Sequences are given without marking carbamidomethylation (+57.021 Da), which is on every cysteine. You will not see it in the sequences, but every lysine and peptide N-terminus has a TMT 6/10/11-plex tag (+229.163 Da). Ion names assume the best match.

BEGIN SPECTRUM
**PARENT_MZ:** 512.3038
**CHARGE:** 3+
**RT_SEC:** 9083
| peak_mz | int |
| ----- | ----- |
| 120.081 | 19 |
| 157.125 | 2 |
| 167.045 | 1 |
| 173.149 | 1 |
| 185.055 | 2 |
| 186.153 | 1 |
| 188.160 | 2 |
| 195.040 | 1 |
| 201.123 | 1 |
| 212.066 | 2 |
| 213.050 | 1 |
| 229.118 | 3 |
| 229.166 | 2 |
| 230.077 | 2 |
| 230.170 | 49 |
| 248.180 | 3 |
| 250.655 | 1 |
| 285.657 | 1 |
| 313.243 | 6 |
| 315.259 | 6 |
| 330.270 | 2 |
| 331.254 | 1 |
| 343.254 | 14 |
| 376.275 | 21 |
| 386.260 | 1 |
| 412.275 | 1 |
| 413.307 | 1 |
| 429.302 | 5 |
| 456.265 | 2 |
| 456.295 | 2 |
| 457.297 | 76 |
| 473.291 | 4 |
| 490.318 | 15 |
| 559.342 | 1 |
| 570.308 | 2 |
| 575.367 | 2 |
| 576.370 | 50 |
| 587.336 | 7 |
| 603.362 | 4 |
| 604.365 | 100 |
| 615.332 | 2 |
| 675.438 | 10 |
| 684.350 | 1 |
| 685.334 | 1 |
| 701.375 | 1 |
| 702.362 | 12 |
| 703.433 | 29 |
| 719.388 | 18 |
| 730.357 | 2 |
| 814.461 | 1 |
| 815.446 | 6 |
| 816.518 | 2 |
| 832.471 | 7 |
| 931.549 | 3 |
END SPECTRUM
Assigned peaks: 120.081 (immonium F), 201.123 (int(ID-CO)), 229.118 (int(ID)), 230.077 (int(DN)), 230.170 (whole tag), 315.259 (a1), 343.254 (b1), 376.275 (y1), 429.302 (a2), 457.297 (b2), 473.291 (y2-NH3), 490.318 (y2), 576.370 (a3), 587.336 (b3-NH3), 604.365 (b3), 675.438 (a4), 701.375 (y4-H2O), 702.362 (y4-NH3), 703.433 (b4), 719.388 (y4), 814.461 (y5-H2O), 815.446 (y5-NH3), 816.518 (b5), 832.471 (y5), 931.549 (b6)
Interpretation: INFVIDNNK
Estimated probability: 99%
Mods: only the fixed ones; Theoretical neutral mass: 1533.8921 Da; Error: -1.6 ppm; Intensity explained: 90%; Cleavages seen: 8 of 8; From protein: Cold shock domain-containing protein E1 (CSDE1, O75534); Residues: 158-166; Species: Homo sapiens; Observed mass: 1533.890 Da; Order taken from the database: none

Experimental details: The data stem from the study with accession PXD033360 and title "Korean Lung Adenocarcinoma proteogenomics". Source organism: Homo sapiens. Sample details: material: lung tissue; clinical group: never-smoker lung adenocarcinoma without EGFR or ALK alteration; extract: tryptic peptides, high-pH reversed-phase fraction, global proteome; fraction: 20. Enzyme used for proteolysis: trypsin. Acquisition: HCD on Q Exactive.